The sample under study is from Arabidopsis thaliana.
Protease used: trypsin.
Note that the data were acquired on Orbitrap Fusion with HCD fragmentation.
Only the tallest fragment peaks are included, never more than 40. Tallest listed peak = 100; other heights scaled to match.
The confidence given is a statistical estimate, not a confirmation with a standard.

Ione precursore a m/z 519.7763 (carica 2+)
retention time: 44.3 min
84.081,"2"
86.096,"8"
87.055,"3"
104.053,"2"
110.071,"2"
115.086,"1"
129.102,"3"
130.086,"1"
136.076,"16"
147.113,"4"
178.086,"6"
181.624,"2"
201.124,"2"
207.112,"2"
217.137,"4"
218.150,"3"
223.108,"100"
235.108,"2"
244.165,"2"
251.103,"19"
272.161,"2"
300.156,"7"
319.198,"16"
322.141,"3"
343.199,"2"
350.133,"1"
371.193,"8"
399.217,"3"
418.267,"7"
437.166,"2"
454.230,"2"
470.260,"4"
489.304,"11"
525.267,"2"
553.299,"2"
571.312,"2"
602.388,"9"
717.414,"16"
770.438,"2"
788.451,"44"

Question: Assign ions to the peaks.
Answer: 147.11 (y1) | 218.15 (y2) | 319.20 (y3) | 418.27 (y4) | 489.30 (y5) | 602.39 (y6) | 717.41 (y7) | 788.45 (y8) | 251.10 (b2) | 322.14 (b3) | 437.17 (b4) | 129.10 (y1-H2O) | 130.09 (y1-NH3) | 201.12 (y2-NH3) | 770.44 (y8-H2O) | 223.11 (a2) | 207.11 (YA-CO internal) | 235.11 (YA internal) | 272.16 (AVT internal) | 300.16 (ADI internal) | 343.20 (AVTA internal) | 350.13 (YAD internal) | 371.19 (ADIA internal) | 84.08 (K-NH3 immonium) | 86.10 (L/I immonium) | 136.08 (Y immonium)

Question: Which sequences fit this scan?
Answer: {"SYADIAVTAK": "near certain"}

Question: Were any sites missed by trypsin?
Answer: No.

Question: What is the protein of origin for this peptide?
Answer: 24-methylenesterol C-methyltransferase 3 (SMT3, Q94JS4), residues 260 to 269.

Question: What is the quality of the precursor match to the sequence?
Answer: Since the calculated m/z is 519.7769, the error works out to -1.2 ppm.